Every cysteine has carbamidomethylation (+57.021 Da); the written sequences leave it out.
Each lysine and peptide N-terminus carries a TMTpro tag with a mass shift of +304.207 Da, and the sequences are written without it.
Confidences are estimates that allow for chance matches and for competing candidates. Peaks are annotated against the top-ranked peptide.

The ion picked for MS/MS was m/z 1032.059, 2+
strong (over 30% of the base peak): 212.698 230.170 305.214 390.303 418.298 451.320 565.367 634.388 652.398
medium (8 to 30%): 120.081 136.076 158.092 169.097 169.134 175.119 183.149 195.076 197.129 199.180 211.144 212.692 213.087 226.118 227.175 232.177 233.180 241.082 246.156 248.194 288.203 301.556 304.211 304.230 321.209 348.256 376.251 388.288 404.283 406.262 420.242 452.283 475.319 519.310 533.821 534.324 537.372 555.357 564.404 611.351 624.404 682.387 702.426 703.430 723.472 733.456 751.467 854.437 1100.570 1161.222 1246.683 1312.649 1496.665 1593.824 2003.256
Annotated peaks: 120.081 [F immonium]; 305.214 [intact tag]; 390.303 [a_1]; 418.298 [b_1]; 451.320 [y_1]; 537.372 [a_2]; 565.367 [b_2]; 611.351 [y_2]; 624.404 [a_3]; 634.388 [b_3-18]; 652.398 [b_3]; 682.387 [y_3]; 723.472 [a_4]; 733.456 [b_4-18]; 751.467 [b_4]; 854.437 [y_5]; 1100.570 [y_7]; 1312.649 [y_9]
Candidate: LFSVPDFVGDACK
Confidence: 99%
Cleavages seen: 9 of 12 | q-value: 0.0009 | Species: Rattus norvegicus | Precursor neutral mass: 2062.103 Da

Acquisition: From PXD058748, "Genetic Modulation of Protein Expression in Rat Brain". The sample under study is from Rattus norvegicus. The proteins were cleaved with trypsin. For these measurements the instrument was Orbitrap Fusion and fragmentation was done by HCD.